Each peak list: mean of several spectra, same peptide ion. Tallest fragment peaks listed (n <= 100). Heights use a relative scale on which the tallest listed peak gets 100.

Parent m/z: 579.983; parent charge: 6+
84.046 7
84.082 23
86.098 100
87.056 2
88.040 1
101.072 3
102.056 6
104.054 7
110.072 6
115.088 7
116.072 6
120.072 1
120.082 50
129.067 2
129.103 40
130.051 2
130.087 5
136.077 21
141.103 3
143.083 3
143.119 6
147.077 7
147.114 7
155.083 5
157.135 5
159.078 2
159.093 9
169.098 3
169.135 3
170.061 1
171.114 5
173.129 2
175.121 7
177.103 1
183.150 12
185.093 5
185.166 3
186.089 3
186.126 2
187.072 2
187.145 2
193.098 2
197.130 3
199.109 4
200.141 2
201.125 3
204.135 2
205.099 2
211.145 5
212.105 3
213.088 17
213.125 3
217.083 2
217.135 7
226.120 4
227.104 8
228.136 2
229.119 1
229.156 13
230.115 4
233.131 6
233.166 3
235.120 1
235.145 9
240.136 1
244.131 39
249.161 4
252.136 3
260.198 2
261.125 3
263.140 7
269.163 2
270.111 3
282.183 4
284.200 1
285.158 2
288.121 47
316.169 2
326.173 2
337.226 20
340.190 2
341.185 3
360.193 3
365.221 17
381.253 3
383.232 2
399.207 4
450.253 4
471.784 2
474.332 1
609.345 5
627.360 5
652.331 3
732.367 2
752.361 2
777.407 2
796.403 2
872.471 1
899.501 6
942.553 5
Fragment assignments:
84.046  imm(E-H2O)
84.082  imm(K-NH3)
86.098  imm(L/I)
87.056  imm(N)
88.040  imm(D)
102.056  imm(E)
120.082  imm(F)
129.103  y1-H2O
130.087  y1-NH3
143.119  a2
147.114  y1
171.114  b2
229.156  y4-NH3++
260.198  y2
284.200  b3
285.158  int(ANV)
337.226  b4-H2O
340.190  int(PEL)
471.784  y8++
474.332  y4
627.360  b12-H2O++
942.553  y8
Best hit: VAIANVLKEEGFIEDFKVEGDTKPELELTLK
Reliability: 60%

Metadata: Sample source (organism): Escherichia coli. The fragmentation method was HCD.